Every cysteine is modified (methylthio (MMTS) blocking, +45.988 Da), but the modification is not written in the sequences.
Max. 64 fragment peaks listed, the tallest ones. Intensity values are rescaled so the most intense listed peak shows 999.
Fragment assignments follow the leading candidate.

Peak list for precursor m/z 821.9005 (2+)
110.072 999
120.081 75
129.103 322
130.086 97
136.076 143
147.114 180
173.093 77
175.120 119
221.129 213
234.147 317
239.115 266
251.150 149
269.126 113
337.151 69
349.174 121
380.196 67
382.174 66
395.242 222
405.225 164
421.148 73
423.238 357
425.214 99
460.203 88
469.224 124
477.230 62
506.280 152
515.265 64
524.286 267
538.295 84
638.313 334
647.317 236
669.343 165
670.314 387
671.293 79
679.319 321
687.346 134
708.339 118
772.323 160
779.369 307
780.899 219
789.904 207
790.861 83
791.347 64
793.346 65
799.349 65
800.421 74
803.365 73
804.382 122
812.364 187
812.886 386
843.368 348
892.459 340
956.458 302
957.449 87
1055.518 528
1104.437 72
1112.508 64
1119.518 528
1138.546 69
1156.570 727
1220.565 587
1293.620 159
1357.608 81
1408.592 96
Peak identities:
- y1 +R, 175.120
- y3 +M[+15.9949]F, 469.224
- y5 +SD, 671.293
- y6 +T, 772.323
- y7 +A, 843.368
- y8 +L, 956.458
- y9 +Y, 1119.518
- y10 +T, 1220.565
- y11 +H, 1357.608
- y11 2+, 679.319
- b2 +AT, 173.093
- b4 +IH, 423.238
- b5 +T, 524.286
- b6 +Y, 687.346
- b7 +L, 800.421
- y7-CH4SO, 779.369
- y8-CH4SO, 892.459
- y9-CH4SO, 1055.518
- y11-CH4SO, 1293.620
- y11-CH4SO 2+, 647.317
- y11-H2O 2+, 670.314
- b4-H2O, 405.225
- b5-H2O, 506.280
- b6-H2O, 669.343
- b11-H2O, 1156.570
- a4, 395.242
- precursor-CH4SO 2+, 789.904
- precursor-H2O 2+, 812.886
- int. HT, 239.115
- int. IH, 251.150
- int. IHTY, 515.265
- imm H, 110.072
- imm F, 120.081
- imm Y, 136.076
Plausible peptides:
1. ATIHTYLATSDM[+15.9949]FR, probability 99%
Modifications: oxidation on M12
Chemical formula: C72H111N19O23S
Error: +2.6 ppm
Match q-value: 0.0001
Residues whose order the peaks leave open: A1-T2, S10-D11, M12-F13

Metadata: The sample was obtained from Saccharomyces cerevisiae. Sample details: material: mitochondria; method: Orbitrap Exploris 480, DDA positive mode. Enzymatic digestion was performed using trypsin.